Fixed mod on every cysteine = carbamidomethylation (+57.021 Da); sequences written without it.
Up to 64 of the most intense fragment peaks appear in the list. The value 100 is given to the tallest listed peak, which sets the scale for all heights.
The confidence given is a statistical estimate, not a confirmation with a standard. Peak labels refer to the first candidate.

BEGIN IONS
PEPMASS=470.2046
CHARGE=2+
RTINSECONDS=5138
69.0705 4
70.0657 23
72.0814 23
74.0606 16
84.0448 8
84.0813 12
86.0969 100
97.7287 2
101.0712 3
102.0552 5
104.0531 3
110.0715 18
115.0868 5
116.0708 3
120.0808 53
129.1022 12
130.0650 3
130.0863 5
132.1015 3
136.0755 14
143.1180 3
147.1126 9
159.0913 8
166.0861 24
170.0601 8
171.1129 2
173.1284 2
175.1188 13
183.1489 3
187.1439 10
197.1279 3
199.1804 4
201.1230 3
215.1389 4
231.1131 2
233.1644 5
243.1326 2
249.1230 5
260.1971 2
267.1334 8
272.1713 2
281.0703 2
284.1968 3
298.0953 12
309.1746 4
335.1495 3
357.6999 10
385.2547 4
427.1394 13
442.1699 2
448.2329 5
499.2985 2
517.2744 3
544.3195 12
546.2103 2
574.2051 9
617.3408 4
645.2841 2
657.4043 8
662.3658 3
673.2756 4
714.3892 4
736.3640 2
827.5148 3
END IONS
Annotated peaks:
- 166.0861: y1
- 267.1334: y2
- 298.0953: b2
- 427.1394: b3
- 574.2051: b4
- 673.2756: b5
- 249.1230: y2-H2O
- 546.2103: a4
- 645.2841: a5
- 72.0814: V immonium
- 74.0606: T immonium
- 84.0448: E-H2O immonium
- 102.0552: E immonium
- 110.0715: H immonium
- 120.0808: F immonium
Candidate peptides:
1. CHEFVTF 95%
PTMs: only the fixed ones | Molecular formula: C43H58N10O12S | Theoretical neutral mass: 938.3956 Da | Cleavages seen: 5 of 6 | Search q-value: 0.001 | Cleavage: one end was not made by the enzyme | Order taken from the database: C1-H2

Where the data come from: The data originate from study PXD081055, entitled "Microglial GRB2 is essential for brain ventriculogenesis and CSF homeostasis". Organism of origin: Mus musculus. Sample details: material: whole brain; genotype: wild type (Grb2 fl/fl control). Protein cleavage by trypsin. Fragment spectra were generated by HCD and measured on Q Exactive Plus.